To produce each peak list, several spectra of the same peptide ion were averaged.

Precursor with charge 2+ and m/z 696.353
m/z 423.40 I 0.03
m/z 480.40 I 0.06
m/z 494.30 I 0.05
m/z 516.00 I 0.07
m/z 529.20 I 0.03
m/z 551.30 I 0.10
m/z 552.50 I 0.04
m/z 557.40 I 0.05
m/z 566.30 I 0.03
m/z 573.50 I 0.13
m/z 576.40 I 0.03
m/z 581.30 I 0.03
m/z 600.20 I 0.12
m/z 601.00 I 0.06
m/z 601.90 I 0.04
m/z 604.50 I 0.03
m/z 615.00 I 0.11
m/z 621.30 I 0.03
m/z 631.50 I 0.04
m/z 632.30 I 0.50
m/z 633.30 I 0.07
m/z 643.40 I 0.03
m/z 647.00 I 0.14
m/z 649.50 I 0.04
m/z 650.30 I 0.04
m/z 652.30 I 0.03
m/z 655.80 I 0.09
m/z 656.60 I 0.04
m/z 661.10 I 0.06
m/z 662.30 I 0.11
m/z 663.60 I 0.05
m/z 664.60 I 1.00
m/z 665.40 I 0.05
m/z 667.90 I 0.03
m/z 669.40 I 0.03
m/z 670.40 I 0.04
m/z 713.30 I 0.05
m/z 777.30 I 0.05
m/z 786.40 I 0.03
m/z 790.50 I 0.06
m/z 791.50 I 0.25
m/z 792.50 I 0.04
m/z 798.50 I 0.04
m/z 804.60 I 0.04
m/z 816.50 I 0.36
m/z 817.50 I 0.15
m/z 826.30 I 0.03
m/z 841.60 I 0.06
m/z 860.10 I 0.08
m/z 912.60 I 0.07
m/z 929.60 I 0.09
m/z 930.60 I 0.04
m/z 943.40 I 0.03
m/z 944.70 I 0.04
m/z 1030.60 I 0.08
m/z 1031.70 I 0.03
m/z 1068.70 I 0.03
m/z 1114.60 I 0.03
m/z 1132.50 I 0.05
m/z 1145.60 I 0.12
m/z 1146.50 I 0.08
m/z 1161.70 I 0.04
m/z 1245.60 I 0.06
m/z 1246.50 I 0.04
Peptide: VM(ox)DTLHQAGYLK
Match probability: 99%
Lower-ranked matches: none
Molecular formula: C61H98N16O19S
Monoisotopic mass: 1390.6915 Da
Explained intensity: 33%
Cleavages seen: 11 of 11
Source protein: Biopolymer transport protein ExbD (exbD, P0ABV2)
Residues: 118-129
Peak assignments: 423.40 [y3], 480.40 [y4], 551.30 [y5], 573.50 [y10++], 576.40 [b5], 647.00 [y11++], 662.30 [y6-NH3], 713.30 [b6], 816.50 [y7], 817.50 [y7 iso1], 841.60 [b7], 929.60 [y8], 930.60 [y8 iso1], 1030.60 [y9], 1031.70 [y9 iso1], 1114.60 [b10-H2O], 1132.50 [b10], 1145.60 [y10], 1146.50 [y10 iso1], 1245.60 [b11], 1246.50 [b11 iso1]

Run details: Species sampled: Escherichia coli. Acquired with CID fragmentation. Low-resolution MS/MS; allow 0.5 m/z on fragment masses.